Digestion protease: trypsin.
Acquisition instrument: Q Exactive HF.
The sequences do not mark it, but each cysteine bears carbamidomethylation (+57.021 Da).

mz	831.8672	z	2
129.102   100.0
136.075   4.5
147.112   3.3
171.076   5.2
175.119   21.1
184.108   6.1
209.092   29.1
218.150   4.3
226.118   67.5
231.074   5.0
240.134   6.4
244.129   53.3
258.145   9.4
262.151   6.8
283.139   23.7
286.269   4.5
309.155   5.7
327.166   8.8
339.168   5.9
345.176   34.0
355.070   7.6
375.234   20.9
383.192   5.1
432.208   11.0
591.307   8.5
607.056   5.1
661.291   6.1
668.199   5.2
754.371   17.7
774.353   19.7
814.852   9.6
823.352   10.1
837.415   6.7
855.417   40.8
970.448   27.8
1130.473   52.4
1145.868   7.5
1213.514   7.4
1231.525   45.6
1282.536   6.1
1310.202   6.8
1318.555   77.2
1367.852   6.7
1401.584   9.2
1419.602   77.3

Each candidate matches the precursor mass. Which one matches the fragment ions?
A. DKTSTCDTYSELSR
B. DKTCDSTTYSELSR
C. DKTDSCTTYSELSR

The answer is DKTSTCDTYSELSR, option A.

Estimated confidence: firm
Peak annotations: 175.12 [y1 +R] | 262.15 [y2 +S] | 375.23 [y3 +L] | 591.31 [y5 +SE] | 754.37 [y6 +Y] | 855.42 [y7 +T] | 970.45 [y8 +D] | 1130.47 [y9 +C] | 1231.53 [y10 +T] | 1318.56 [y11 +S] | 1419.60 [y12 +T] | 774.35 [y13(2+) +K] | 244.13 [b2 +DK] | 345.18 [b3 +T] | 432.21 [b4 +S] | 1401.58 [b12] | 837.42 [y7-H2O] | 1213.51 [y10-H2O] | 226.12 [b2-H2O] | 327.17 [b3-H2O] | 823.35 [p-NH3(2+)] | 136.08 [Y immonium]